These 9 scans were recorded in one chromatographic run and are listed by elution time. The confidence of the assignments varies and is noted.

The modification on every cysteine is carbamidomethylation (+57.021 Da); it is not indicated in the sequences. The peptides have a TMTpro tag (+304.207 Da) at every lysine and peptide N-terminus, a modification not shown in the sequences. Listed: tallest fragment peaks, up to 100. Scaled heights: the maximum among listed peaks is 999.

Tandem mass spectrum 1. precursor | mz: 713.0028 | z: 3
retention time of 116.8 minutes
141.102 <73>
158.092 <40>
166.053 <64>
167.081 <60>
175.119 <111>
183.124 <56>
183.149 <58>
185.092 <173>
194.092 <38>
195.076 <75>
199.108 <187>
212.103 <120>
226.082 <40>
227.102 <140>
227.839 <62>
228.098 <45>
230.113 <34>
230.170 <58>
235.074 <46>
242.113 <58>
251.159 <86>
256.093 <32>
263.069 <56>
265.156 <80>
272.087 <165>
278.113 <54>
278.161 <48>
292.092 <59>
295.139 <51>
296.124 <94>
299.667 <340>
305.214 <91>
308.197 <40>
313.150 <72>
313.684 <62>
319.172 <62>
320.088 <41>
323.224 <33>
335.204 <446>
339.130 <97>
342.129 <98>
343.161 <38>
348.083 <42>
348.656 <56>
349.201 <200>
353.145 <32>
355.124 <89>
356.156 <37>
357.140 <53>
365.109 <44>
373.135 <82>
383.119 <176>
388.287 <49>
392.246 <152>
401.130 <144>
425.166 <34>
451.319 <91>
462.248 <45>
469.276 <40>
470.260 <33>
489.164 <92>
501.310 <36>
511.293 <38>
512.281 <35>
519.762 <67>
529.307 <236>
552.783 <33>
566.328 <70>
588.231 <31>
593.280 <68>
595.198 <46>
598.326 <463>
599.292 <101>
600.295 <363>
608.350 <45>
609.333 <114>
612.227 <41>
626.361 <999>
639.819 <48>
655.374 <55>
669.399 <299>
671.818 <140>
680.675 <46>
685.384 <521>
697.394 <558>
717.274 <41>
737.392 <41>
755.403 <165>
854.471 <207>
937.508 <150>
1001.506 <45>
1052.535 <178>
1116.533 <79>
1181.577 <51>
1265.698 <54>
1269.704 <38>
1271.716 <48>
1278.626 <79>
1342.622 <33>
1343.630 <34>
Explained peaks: {"175.119": "y1+ +R", "319.172": "y3+ +SG", "626.361": "y6+ +PPL", "313.684": "y6++", "755.403": "y7+ +E", "854.471": "y8+ +V", "1001.506": "y9+ +M[Oxidation]", "1116.533": "y10+ +N[Deamidated]", "1342.622": "y12+ +PE", "671.818": "y12++", "392.246": "b1+ +S", "529.307": "b2+ +H", "265.156": "b2++", "348.656": "b3++ +S[Phospho]", "158.092": "y1-NH3+", "512.281": "y5-NH3+", "608.350": "y6-H2O+", "609.333": "y6-NH3+", "737.392": "y7-H2O+", "937.508": "y9-CH4SO+", "1052.535": "y10-CH4SO+", "1181.577": "y11-CH4SO+", "1278.626": "y12-CH4SO+", "639.819": "y12-CH4SO++", "511.293": "b2-H2O+", "598.326": "b3-H3PO4+", "299.667": "b3-H3PO4++", "697.394": "b4-H3PO4+", "349.201": "b4-H3PO4++", "462.248": "b6-H3PO4++", "519.762": "b7-H3PO4++", "593.280": "b8-H3PO4++", "501.310": "a2+", "199.108": "int PE-CO", "227.102": "int PE", "235.074": "int N[Deamidated]M[Oxidation]-CO", "263.069": "int N[Deamidated]M[Oxidation]", "308.197": "int PPL", "342.129": "int PEN[Deamidated]", "489.164": "int PEN[Deamidated]M[Oxidation]", "588.231": "int PEN[Deamidated]M[Oxidation]V", "717.274": "int PEN[Deamidated]M[Oxidation]VE", "305.214": "whole tag", "1343.630": "y12+ M+1"}
Plausible peptides:
* SHS[Phospho]VPEN[Deamidated]M[Oxidation]VEPPLSGR | highly likely, 90%
Molecular formula: C81[13C]7H143N22[15N]2O33PS
Backbone bonds with an ion: 11 of 15

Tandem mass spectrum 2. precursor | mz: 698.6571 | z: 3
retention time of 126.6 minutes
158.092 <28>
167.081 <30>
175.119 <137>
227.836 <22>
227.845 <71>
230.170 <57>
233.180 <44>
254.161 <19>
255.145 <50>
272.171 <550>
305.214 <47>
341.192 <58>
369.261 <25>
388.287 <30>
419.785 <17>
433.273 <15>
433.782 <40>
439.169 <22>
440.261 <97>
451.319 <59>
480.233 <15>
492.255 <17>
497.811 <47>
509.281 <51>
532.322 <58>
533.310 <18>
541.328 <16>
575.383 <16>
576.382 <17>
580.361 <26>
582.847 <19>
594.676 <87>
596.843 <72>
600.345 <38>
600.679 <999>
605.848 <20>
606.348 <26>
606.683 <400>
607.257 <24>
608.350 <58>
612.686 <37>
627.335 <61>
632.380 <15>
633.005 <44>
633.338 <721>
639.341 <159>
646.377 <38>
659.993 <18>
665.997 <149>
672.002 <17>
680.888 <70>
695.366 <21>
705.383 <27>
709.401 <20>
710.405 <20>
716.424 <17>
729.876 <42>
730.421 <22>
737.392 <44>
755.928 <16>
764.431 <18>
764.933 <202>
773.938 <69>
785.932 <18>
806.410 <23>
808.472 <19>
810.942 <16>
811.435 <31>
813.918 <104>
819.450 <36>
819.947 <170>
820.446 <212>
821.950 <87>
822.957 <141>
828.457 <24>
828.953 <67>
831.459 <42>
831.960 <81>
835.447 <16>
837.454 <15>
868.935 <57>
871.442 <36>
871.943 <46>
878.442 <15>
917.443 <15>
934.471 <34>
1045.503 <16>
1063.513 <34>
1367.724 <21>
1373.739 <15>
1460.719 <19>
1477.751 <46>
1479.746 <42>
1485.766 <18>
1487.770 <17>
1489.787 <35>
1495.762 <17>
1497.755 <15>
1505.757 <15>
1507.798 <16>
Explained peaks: {"175.119": "y1+ +R", "272.171": "y2+ +P", "439.169": "y3+ +S[Phospho]", "369.261": "b1++ +K", "433.782": "b2++ +E", "497.811": "b3++ +Q", "695.366": "b6++ +S[Phospho]EV", "158.092": "y1-NH3+", "254.161": "y2-H2O+", "255.145": "y2-NH3+", "341.192": "y3-H3PO4+", "440.261": "y4-H3PO4+", "607.257": "y5-H3PO4+", "532.322": "b4-H3PO4++", "596.843": "b5-H3PO4++", "646.377": "b6-H3PO4++", "729.876": "b7-H3PO4++", "665.997": "parent-H3PO4+++", "305.214": "whole tag"}
Plausible peptides:
* KEQS[Phospho]EVS[Phospho]VS[Phospho]PR | highly likely, 95%
Molecular formula: C67[13C]14H141N18[15N]4O35P3
Backbone bonds with an ion: 7 of 10

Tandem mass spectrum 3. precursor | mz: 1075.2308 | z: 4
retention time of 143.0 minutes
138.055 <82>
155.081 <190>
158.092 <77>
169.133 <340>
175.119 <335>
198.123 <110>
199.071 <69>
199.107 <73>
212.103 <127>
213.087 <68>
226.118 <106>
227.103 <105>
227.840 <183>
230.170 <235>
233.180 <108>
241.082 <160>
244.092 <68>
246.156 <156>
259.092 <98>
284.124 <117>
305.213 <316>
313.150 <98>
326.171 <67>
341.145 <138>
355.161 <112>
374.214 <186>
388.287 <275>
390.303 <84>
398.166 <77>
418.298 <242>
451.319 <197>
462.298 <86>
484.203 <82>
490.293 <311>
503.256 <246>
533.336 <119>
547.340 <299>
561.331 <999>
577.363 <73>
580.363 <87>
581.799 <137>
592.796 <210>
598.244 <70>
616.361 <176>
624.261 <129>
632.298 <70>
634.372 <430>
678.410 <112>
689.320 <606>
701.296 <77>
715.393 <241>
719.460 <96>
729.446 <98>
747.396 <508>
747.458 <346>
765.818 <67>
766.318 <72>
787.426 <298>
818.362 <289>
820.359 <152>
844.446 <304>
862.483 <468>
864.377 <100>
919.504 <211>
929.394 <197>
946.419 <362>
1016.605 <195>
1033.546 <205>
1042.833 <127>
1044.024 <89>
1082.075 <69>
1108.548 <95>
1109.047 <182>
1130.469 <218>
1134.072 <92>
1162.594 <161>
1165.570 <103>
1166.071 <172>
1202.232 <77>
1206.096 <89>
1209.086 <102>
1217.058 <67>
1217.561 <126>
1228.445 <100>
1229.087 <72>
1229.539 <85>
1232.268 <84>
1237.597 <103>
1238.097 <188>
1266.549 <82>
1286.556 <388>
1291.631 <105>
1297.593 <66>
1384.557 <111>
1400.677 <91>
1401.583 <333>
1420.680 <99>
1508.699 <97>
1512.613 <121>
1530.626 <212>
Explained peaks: {"175.119": "y1+ +R", "246.156": "y2+ +A", "374.214": "y3+ +Q", "503.256": "y4+ +E", "632.298": "y5+ +E", "689.320": "y6+ +G", "818.362": "y7+ +E", "946.419": "y8+ +Q", "1228.445": "y10+ +S[Phospho]D", "418.298": "b1+ +L", "547.340": "b2+ +E", "634.372": "b3+ +S", "747.458": "b4+ +I", "862.483": "b5+ +D", "919.504": "b6+ +G", "1033.546": "b7+ +N", "1162.594": "b8+ +E", "1291.631": "b9+ +E", "1420.680": "b10+ +E", "1044.024": "b13++ +SM[Oxidation]K", "1108.548": "b14++ +E", "1165.570": "b15++ +N", "1209.086": "b16++ +S", "1237.597": "b17++ +G", "158.092": "y1-NH3+", "929.394": "y8-NH3+", "1130.469": "y10-H3PO4+", "1229.539": "y11-H3PO4+", "1286.556": "y12-H3PO4+", "1401.583": "y13-H3PO4+", "701.296": "y13-H3PO4++", "1530.626": "y14-H3PO4+", "765.818": "y14-H3PO4++", "616.361": "b3-H2O+", "729.446": "b4-H2O+", "1229.087": "b17-NH3++", "390.303": "a1+", "719.460": "a4+", "155.081": "int GP", "241.082": "int EE-H2O", "244.092": "int NE", "259.092": "int EE", "326.171": "int PVE", "305.213": "whole tag", "766.318": "y14-H3PO4++ M+1", "1109.047": "b14++ M+1", "1166.071": "b15++ M+1", "1238.097": "b17++ M+1"}
Plausible peptides:
* LESIDGNEEESM[Oxidation]KENSGPVEN[Deamidated]GVS[Phospho]DQEGEEQAR | highly likely, 90%
Molecular formula: C158[13C]14H276N43[15N]4O76PS
Backbone bonds with an ion: 24 of 32

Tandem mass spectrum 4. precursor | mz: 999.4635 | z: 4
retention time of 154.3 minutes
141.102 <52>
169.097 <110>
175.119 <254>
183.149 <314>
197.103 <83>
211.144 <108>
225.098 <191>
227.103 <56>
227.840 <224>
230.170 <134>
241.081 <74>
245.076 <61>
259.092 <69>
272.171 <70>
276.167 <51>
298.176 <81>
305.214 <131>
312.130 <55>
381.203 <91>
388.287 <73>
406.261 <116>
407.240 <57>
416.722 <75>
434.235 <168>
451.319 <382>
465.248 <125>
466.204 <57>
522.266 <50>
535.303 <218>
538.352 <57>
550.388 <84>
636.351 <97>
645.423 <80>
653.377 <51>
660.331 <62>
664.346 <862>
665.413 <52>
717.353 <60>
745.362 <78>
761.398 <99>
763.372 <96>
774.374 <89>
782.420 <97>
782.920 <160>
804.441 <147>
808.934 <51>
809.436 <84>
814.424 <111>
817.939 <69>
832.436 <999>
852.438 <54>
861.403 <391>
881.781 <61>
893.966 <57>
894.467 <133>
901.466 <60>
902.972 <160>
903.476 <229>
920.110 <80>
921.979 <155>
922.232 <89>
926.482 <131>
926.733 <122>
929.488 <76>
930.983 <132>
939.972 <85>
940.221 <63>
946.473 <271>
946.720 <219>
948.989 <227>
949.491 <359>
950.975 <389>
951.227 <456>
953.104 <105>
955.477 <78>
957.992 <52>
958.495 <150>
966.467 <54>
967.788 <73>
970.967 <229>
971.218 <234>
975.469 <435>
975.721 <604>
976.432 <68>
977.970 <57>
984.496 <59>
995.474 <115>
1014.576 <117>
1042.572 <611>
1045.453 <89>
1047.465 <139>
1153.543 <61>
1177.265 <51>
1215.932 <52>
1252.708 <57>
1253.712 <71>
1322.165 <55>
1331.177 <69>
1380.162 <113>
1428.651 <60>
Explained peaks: {"175.119": "y1+ +R", "276.167": "y2+ +T", "434.235": "y4+ +SA", "660.331": "y6+ +PE", "717.353": "y7+ +G", "774.374": "y8+ +G", "861.403": "y9+ +S", "976.432": "y10+ +D", "406.261": "b1+ +T", "535.303": "b2+ +E", "664.346": "b3+ +E", "761.398": "b4+ +P", "832.436": "b5+ +A", "929.488": "b6+ +P", "1042.572": "b7+ +I", "1252.708": "b9+ +PI", "782.420": "b12++ +SHS", "817.939": "b13++ +A", "1045.453": "y11-H3PO4+", "814.424": "b5-H2O+", "808.934": "b13-H2O++", "902.972": "b15-H3PO4++", "636.351": "a3+", "804.441": "a5+", "1014.576": "a7+", "298.176": "int PIS", "312.130": "int SHS", "522.266": "int PISHS", "305.214": "whole tag", "782.920": "b12++ M+1", "809.436": "b13-H2O++ M+1", "903.476": "b15-H3PO4++ M+1", "1253.712": "b9+ M+1"}
Plausible peptides:
* TEEPAPIPISHSATS[Phospho]PPGS[Phospho]VKS[Phospho]DSGGPESATR | about even, 50%
* TEEPAPIPISHSAT[Phospho]S[Phospho]PPGSVKS[Phospho]DSGGPESATR | less likely, 15%
* TEEPAPIPISHS[Phospho]ATS[Phospho]PPGSVKS[Phospho]DSGGPESATR | less likely, 5%
* TEEPAPIPIS[Phospho]HSATS[Phospho]PPGSVKS[Phospho]DSGGPESATR | less likely, 5%
The site of the modification is ambiguous.

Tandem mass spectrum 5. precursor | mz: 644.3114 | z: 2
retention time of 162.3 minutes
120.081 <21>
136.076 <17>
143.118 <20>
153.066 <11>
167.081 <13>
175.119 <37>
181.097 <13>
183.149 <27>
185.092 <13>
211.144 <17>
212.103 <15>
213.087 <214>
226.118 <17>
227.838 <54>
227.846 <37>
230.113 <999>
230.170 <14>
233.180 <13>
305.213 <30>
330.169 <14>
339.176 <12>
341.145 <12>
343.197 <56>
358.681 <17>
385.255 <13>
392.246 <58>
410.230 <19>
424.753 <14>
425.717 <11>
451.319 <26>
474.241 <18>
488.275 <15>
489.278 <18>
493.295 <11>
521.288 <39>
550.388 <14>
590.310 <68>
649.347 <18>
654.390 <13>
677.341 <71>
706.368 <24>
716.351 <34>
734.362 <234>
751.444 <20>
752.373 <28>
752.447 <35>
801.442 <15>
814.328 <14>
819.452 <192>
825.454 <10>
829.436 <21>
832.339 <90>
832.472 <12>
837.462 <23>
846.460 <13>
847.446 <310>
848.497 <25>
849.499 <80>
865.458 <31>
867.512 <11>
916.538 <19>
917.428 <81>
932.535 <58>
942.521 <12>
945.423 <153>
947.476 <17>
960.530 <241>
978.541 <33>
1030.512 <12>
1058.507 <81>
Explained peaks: {"230.113": "y2+ +PN", "343.197": "y3+ +L", "392.246": "b1+ +S", "521.288": "b2+ +E", "832.339": "b5+ +S[Phospho]SG", "945.423": "b6+ +I", "1058.507": "b7+ +L", "212.103": "y2-H2O+", "213.087": "y2-NH3+", "590.310": "b3-H3PO4+", "677.341": "b4-H3PO4+", "734.362": "b5-H3PO4+", "814.328": "b5-H2O+", "847.446": "b6-H3PO4+", "960.530": "b7-H3PO4+", "493.295": "a2+", "917.428": "a6+", "1030.512": "a7+", "183.149": "int LP-CO", "211.144": "int LP", "305.213": "whole tag"}
Plausible peptides:
* SES[Phospho]SGILPN | highly likely, 90%
* SESS[Phospho]GILPN | less likely, 10%
The site of the modification is ambiguous.
Molecular formula: C45[13C]7H88N11[15N]2O22P
Backbone bonds with an ion: 5 of 8

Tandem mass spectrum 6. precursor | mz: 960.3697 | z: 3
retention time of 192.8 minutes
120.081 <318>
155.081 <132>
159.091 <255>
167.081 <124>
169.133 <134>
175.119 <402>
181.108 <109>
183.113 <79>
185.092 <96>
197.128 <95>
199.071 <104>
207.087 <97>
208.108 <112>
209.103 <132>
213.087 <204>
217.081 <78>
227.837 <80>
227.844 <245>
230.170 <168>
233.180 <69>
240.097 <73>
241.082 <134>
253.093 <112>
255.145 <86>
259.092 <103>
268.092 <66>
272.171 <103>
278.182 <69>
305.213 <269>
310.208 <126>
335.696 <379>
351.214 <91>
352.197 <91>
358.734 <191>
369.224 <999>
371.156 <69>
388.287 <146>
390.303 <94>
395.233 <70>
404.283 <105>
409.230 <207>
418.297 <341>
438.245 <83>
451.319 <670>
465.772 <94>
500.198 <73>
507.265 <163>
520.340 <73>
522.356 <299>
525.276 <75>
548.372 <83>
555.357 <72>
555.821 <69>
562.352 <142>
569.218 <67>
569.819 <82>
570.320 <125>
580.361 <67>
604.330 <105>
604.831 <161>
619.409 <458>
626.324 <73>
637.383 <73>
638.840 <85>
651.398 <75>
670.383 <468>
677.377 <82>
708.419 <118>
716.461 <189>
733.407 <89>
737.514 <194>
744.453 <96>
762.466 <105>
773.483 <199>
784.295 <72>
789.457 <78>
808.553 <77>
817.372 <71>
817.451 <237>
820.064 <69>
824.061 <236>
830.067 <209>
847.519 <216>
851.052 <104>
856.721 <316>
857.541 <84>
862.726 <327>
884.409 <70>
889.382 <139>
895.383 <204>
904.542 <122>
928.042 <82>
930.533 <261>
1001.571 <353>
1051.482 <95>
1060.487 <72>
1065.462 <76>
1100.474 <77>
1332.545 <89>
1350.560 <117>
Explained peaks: {"175.119": "y1+ +R", "272.171": "y2+ +P", "369.224": "y3+ +P", "418.297": "b1+ +L", "555.357": "b2+ +H", "278.182": "b2++", "670.383": "b3+ +D", "335.696": "b3++", "817.451": "b4+ +F", "409.230": "b4++", "930.533": "b5+ +L", "465.772": "b5++", "1001.571": "b6+ +A", "569.819": "b7++ +H", "255.145": "y2-NH3+", "351.214": "y3-H2O+", "352.197": "y3-NH3+", "438.245": "y4-H3PO4+", "525.276": "y5-H3PO4+", "626.324": "y6-H3PO4+", "884.409": "y8-H3PO4+", "862.726": "y13-NH3++", "604.330": "b8-H3PO4++", "390.303": "a1+", "789.457": "a4+", "120.081": "imm(F)", "305.213": "whole tag"}
Plausible peptides:
* LHDFLAHS[Phospho]S[Phospho]EES[Phospho]EETSS[Phospho]PPR | highly likely, 95%
Molecular formula: C103[13C]7H172N28[15N]2O52P4
Backbone bonds with an ion: 10 of 19

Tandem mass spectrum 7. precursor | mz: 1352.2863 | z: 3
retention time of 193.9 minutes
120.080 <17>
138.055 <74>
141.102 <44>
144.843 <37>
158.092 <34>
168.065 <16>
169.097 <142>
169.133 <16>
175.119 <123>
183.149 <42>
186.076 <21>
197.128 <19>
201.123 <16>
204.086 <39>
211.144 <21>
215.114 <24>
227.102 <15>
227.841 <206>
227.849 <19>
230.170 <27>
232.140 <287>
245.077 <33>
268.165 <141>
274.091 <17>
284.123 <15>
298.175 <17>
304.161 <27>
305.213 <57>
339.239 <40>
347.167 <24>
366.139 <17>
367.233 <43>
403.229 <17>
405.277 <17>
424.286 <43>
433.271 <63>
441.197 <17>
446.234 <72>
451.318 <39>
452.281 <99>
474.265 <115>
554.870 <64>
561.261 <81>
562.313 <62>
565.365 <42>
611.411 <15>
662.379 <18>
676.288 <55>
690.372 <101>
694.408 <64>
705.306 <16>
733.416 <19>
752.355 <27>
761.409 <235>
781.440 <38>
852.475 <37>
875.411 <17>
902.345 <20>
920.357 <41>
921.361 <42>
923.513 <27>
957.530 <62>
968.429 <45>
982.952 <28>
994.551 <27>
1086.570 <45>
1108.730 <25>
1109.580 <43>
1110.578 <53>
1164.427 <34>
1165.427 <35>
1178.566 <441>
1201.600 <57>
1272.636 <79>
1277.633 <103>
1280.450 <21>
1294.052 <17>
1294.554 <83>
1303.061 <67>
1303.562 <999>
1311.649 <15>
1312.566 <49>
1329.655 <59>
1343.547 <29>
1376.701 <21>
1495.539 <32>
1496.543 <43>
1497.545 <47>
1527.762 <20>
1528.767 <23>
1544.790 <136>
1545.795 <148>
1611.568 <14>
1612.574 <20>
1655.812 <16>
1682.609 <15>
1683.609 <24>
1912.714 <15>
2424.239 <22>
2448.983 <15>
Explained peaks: {"175.119": "y1+ +R", "304.161": "y2+ +E", "403.229": "y3+ +V", "474.265": "y4+ +A", "752.355": "y6+ +YD", "968.429": "y8+ +SE", "1178.566": "y10+ +PL", "1277.633": "y11+ +V", "1376.701": "y12+ +V", "1544.790": "y14+ +PA", "433.271": "b1+ +Q", "562.313": "b2+ +E", "690.372": "b3+ +Q", "761.409": "b4+ +A", "957.530": "b6+ +PV", "1086.570": "b7+ +E", "1201.600": "b8+ +D", "1272.636": "b9+ +A", "1329.655": "b10+ +G", "1527.762": "b12+ +PT", "1655.812": "b14+ +GA", "158.092": "y1-NH3+", "1311.649": "b10-H2O+", "405.277": "a1+", "662.379": "a3+", "733.416": "a4+", "268.165": "int APV", "298.175": "int PLS", "367.233": "int VPAV", "441.197": "int PVED", "705.306": "int PLSEYD", "305.213": "whole tag", "1528.767": "b12+ M+1", "1545.795": "y14+ M+1"}
Plausible peptides:
* QEQAPVEDAGPTGANEDDS[Phospho]DVPAVVPLSEYDAVER via the M+1 peak | highly likely, 90%
* QEQAPVEDAGPT[Phospho]GANEDDSDVPAVVPLSEYDAVER via the M+1 peak | less likely, 5%
The site of the modification is ambiguous.
Molecular formula: C162[13C]7H263N42[15N]2O69P
Backbone bonds with an ion: 21 of 34

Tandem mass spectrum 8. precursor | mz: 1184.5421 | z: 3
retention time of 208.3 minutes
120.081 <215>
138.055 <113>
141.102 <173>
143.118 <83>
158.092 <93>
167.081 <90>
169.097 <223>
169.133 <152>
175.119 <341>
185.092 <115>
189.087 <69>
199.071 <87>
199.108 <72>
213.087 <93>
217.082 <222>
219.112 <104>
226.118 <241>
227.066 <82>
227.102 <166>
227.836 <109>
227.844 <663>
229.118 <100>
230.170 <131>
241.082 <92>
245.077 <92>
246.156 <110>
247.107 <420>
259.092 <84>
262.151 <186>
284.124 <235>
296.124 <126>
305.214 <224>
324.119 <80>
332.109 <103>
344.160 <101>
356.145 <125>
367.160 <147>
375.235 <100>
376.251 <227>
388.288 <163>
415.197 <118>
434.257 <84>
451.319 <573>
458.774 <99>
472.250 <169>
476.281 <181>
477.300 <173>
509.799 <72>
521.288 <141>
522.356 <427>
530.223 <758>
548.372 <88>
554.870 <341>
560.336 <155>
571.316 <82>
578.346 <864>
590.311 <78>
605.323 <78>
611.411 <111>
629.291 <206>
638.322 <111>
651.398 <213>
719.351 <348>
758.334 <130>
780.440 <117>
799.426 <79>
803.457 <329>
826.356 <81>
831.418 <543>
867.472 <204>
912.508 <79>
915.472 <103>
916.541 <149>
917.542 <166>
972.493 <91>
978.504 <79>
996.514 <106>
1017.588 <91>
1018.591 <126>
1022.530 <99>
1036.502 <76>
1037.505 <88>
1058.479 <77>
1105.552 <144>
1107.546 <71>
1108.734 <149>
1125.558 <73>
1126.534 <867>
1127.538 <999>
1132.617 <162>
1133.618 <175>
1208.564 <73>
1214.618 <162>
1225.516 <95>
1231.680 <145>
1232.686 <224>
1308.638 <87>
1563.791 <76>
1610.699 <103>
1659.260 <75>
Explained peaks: {"175.119": "y1+ +R", "262.151": "y2+ +S", "375.235": "y3+ +L", "476.281": "y4+ +T", "605.323": "y5+ +E", "831.418": "y7+ +PE", "376.251": "b1+ +A", "477.300": "b2+ +T", "578.346": "b3+ +T", "803.457": "b5+ +PQ", "916.541": "b6+ +L", "1017.588": "b7+ +T", "1132.617": "b8+ +D", "1231.680": "b9+ +V", "158.092": "y1-NH3+", "1126.534": "y10-H3PO4+", "560.336": "b3-H2O+", "332.109": "int SED", "356.145": "int EPE", "305.214": "whole tag", "917.542": "b6+ M+1", "1018.591": "b7+ M+1", "1127.538": "y10-H3PO4+ M+1", "1133.618": "b8+ M+1", "1232.686": "b9+ M+1"}
Plausible peptides:
* ATTPQLTDVSEDLDQQS[Phospho]LPS[Phospho]EPEETLSR via the M+1 peak | more likely than not, 75%
* ATTPQLTDVS[Phospho]EDLDQQSLPS[Phospho]EPEETLSR via the M+1 peak | less likely, 20%
The site of the modification is ambiguous.

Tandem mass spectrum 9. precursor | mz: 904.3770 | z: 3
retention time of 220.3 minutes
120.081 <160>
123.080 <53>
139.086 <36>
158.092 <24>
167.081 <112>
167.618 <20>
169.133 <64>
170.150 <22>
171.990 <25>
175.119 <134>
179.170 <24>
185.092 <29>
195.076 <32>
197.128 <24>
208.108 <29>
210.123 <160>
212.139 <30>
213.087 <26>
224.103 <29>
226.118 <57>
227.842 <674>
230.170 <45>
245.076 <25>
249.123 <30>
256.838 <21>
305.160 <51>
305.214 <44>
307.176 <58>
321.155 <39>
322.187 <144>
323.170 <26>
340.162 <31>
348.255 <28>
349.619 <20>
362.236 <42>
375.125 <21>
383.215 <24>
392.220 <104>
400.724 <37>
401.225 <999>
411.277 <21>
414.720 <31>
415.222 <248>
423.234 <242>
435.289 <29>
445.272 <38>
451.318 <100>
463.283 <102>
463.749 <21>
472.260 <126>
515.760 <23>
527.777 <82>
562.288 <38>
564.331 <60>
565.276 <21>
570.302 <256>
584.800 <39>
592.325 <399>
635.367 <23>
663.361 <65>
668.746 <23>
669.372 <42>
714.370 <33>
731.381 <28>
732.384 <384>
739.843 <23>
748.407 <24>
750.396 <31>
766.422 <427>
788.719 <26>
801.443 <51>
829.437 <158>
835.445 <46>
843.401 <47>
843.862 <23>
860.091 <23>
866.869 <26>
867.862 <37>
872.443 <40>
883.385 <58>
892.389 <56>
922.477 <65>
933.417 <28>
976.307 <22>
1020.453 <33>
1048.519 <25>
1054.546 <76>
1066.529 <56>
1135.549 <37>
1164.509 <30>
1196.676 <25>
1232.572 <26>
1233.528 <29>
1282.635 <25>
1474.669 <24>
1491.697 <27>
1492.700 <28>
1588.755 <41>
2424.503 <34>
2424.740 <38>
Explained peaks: {"175.119": "y1+ +R", "322.187": "y2+ +F", "423.234": "y3+ +T", "570.302": "y4+ +F", "669.372": "y5+ +V", "766.422": "y6+ +P", "933.417": "y7+ +S[Phospho]", "1020.453": "y8+ +S", "1164.509": "y10+ +GS", "362.236": "b1+ +G", "463.283": "b2+ +T", "592.325": "b3+ +E", "663.361": "b4+ +A", "158.092": "y1-NH3+", "305.160": "y2-NH3+", "748.407": "y6-H2O+", "835.445": "y7-H3PO4+", "922.477": "y8-H3PO4+", "1066.529": "y10-H3PO4+", "1233.528": "y11-H3PO4+", "843.862": "y15-H3PO4++", "892.389": "y16-H3PO4++", "445.272": "b2-H2O+", "732.384": "b5-H3PO4+", "829.437": "b6-H3PO4+", "1054.546": "b8-H3PO4+", "1282.635": "b10-H3PO4+", "435.289": "a2+", "564.331": "a3+", "635.367": "a4+", "169.133": "int PV-CO", "197.128": "int PV", "226.118": "int PQ", "249.123": "int FT", "323.170": "int PPQ", "340.162": "int PQN", "120.081": "imm(F)", "305.214": "whole tag"}
Plausible peptides:
* GTEAS[Phospho]PPQNNS[Phospho]GSSS[Phospho]PVFTFR | highly likely, 95%
Molecular formula: C100[13C]7H167N28[15N]2O46P3
Backbone bonds with an ion: 13 of 20

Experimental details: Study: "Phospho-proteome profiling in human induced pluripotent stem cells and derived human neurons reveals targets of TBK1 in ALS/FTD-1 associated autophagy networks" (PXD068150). Organism(s): Homo sapiens. Peptides were produced with trypsin as the protease. MS/MS fragmentation: HCD.